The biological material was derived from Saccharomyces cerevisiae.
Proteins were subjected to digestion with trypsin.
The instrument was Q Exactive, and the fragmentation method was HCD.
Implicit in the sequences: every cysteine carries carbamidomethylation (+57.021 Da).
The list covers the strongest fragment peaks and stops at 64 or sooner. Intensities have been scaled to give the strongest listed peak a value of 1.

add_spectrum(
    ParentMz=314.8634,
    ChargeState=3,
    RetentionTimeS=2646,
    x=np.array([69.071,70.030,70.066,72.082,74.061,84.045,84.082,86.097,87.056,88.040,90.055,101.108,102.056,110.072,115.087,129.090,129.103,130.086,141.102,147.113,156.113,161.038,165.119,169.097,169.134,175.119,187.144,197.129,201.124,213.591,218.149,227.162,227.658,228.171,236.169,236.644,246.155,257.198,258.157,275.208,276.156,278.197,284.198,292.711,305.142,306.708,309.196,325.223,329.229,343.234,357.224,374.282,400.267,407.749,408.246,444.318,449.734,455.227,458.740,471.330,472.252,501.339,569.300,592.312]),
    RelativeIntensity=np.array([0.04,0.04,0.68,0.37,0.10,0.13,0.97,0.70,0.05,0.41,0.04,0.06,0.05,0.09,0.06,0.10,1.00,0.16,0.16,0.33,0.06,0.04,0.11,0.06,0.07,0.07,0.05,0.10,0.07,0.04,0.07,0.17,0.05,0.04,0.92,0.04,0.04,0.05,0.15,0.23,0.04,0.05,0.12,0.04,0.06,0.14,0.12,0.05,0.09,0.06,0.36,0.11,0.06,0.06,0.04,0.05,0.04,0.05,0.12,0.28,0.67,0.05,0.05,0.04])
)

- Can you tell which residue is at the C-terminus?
  K, lysine.

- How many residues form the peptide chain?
  Residue count: 8.

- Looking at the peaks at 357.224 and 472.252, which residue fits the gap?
  It works out to 115.028, which fits aspartate (D) (residue mass 115.027).

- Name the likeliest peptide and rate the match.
  1. RTVDPVKK - 99%

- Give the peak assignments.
  imm. P (70.066), imm. V (72.082), y1^2+ (74.061), imm. K-NH3 (84.082), imm. D (88.040), imm. K (101.108), y1-H2O (129.103), y1-NH3 (130.086), y1 (147.113), internal PV-CO (169.134), internal PV (197.129), internal TV (201.124), y4-NH3^2+ (227.658), internal VK (228.171), y4^2+ (236.169), y2-H2O (257.198), b2 (258.157), y2 (275.208), internal PVK (325.223), a3 (329.229), b3 (357.224), b4-NH3 (455.227), y4 (471.330), b4 (472.252), b5 (569.300)

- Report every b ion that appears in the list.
  b2, b3, b4 and b5.

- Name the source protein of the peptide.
  Heat shock protein SSC3, mitochondrial (ECM10, P39987), residues 335 to 342; it is shared, with other genes numbering 1.

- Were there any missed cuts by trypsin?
  The count is 2, after R1 and K7.

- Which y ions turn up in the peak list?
  y1, y2 and y4.